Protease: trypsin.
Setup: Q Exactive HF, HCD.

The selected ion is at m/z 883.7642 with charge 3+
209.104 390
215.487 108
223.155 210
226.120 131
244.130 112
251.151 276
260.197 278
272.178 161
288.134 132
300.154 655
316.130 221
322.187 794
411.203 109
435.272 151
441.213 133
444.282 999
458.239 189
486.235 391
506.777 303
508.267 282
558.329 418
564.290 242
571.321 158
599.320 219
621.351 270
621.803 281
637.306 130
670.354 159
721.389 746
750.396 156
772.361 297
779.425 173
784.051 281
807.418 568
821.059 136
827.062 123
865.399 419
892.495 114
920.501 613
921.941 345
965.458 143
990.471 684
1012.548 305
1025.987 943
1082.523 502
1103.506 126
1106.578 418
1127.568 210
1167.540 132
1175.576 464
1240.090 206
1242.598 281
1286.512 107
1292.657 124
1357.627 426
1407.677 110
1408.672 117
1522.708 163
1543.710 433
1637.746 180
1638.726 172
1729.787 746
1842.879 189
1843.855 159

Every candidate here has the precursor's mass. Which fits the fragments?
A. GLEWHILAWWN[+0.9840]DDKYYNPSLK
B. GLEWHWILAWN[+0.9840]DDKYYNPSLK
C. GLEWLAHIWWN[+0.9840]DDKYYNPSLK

Candidate C.

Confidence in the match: 99%
Marked peaks: internal AH at 209.10 | internal HI-CO at 223.16 | internal DK at 244.13 | internal HI at 251.15 | y2 at 260.20 | internal EW-CO at 288.13 | b3 at 300.15 | internal EW at 316.13 | internal LAH at 322.19 | internal LAHI at 435.27 | y4 at 444.28 | a4 at 458.24 | b4 at 486.24 | y8++ at 506.78 | internal WLAH at 508.27 | y5 at 558.33 | y9++ at 564.29 | a5 at 571.32 | b5 at 599.32 | y10++ at 621.80 | b6 at 670.35 | y6 at 721.39 | y12++ at 772.36 | a7 at 779.43 | y18+++ at 784.05 | b7 at 807.42 | y19+++ at 827.06 | y13++ at 865.40 | b8 at 920.50 | y14++ at 921.94 | y15++ at 990.47 | y8 at 1012.55 | y16++ at 1025.99 | y17++ at 1082.52 | b17++ at 1103.51 | b9 at 1106.58 | y9 at 1127.57 | y18++ at 1175.58 | y19++ at 1240.09 | y10 at 1242.60 | b10 at 1292.66 | y11 at 1357.63 | b11 at 1407.68 | b11 M+1 at 1408.67 | b12 at 1522.71 | y12 at 1543.71 | b13 at 1637.75 | y13 at 1729.79 | y14 at 1842.88